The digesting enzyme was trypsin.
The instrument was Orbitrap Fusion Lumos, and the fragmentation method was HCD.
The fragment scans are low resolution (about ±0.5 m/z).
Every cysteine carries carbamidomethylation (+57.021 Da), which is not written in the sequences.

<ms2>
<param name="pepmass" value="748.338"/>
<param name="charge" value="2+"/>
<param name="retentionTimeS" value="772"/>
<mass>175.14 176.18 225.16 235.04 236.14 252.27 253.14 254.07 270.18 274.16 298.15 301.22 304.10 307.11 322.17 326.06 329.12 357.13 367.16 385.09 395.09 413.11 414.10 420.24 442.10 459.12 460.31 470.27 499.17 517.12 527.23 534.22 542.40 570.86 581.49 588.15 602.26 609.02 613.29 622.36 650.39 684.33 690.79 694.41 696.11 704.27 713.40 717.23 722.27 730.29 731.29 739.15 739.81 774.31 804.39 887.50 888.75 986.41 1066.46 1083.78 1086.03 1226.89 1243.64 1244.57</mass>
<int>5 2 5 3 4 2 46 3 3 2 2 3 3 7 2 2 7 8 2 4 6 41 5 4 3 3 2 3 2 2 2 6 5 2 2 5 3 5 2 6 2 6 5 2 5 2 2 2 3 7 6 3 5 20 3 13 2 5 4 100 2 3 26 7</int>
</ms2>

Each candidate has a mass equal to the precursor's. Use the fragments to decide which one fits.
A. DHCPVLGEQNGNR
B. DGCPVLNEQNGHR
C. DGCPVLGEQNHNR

It's A: DHCPVLGEQNGNR.

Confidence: 99%
Peak labels:
  175.14 y1
  588.15 y5
  774.31 y7
  887.50 y8
  986.41 y9
  1083.78 y10
  542.40 y10^2
  1243.64 y11
  622.36 y11^2
  690.79 y12^2
  253.14 b2
  413.11 b3
  722.27 b6
  329.12 y3-17
  1066.46 y10-17
  235.04 b2-18
  395.09 b3-18
  704.27 b6-18
  225.16 a2
  385.09 a3
  414.10 b3 13C
  1244.57 y11 13C